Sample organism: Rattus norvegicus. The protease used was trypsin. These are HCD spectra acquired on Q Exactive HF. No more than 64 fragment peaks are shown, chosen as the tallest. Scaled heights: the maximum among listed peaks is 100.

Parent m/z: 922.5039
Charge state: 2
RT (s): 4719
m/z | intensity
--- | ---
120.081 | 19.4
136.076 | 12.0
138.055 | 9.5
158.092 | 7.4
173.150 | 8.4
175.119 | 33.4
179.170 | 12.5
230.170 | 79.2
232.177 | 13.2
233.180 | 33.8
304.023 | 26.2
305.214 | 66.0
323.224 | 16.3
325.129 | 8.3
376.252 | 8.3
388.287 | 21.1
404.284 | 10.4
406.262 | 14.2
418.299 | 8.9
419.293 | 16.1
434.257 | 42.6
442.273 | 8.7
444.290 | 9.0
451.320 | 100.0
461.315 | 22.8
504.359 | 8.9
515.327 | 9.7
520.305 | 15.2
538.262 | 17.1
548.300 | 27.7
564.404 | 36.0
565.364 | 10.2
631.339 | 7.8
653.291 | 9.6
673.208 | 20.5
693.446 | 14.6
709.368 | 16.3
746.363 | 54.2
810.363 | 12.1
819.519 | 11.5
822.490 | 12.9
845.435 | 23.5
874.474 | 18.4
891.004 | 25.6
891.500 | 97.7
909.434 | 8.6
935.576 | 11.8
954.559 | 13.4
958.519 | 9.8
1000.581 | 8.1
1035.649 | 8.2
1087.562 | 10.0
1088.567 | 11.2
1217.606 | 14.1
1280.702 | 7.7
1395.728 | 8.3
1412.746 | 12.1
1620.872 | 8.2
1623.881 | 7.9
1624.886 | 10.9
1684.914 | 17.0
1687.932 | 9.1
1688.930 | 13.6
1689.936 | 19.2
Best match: (tmtpro)-ENM(ox)DVLEELK(tmtpro)
How sure: 99%
Formula: C67[13C]14H136N14[15N]4O27S; Calculated mass: 1842.9894 Da; Error: +2.1 ppm; Cleavages seen: 8 of 9; Measured neutral mass: 1842.993 Da; Residues whose order the peaks leave open: M3-D4
Fragment matches: intact tag = 305.214, a1+ = 406.262, b1+ = 434.257, y1+ = 451.320, a2+ = 520.305, b2+ = 548.300, y2+ = 564.404, b3-CH4SO+ = 631.339, y3+ = 693.446, b4-CH4SO+ = 746.363, b4+ = 810.363, y4+ = 822.490, b5-CH4SO+ = 845.435, b5+ = 909.434, y5+ = 935.576, b6-CH4SO+ = 958.519, b7-CH4SO+ = 1087.562, b7-CH4SO+ isotope = 1088.567